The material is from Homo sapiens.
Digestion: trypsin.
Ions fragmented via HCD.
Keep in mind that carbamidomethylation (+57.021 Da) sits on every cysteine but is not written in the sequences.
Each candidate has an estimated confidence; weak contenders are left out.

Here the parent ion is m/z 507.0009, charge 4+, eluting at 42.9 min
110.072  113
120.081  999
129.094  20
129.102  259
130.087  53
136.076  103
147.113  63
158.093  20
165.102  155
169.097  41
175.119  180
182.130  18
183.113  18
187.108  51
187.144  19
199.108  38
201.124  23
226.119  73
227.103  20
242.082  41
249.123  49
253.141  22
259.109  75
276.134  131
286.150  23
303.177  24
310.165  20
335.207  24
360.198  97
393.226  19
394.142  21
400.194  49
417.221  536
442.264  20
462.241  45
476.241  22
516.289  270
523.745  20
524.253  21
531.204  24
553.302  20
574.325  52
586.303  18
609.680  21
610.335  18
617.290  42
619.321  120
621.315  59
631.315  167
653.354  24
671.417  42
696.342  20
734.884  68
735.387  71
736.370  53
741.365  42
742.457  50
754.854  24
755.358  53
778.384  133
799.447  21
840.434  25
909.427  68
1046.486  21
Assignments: 175.12 -> y1; 303.18 -> y2; 360.20 -> y3; 417.22 -> y4; 516.29 -> y5; 631.32 -> y6; 778.38 -> y7; 909.43 -> y8; 1046.49 -> y9; 523.75 -> y9^2; 276.13 -> b2; 754.85 -> b12^2; 617.29 -> b16^3; 158.09 -> y1-17; 286.15 -> y2-17; 400.19 -> y4-17; 259.11 -> b2-17; 394.14 -> internal-MFD; 442.26 -> internal-VDKV; 531.20 -> internal-HMFD; 110.07 -> immonium H; 120.08 -> immonium F; 755.36 -> b12^2 13C
Peptide call: FQVDKVNFHMFDVGGQR at M+1 [90%]
Molecular formula: C91H134N26O25S | Share of listed intensity explained: 62% | Residues whose order the peaks leave open: F1-Q2, V3-F8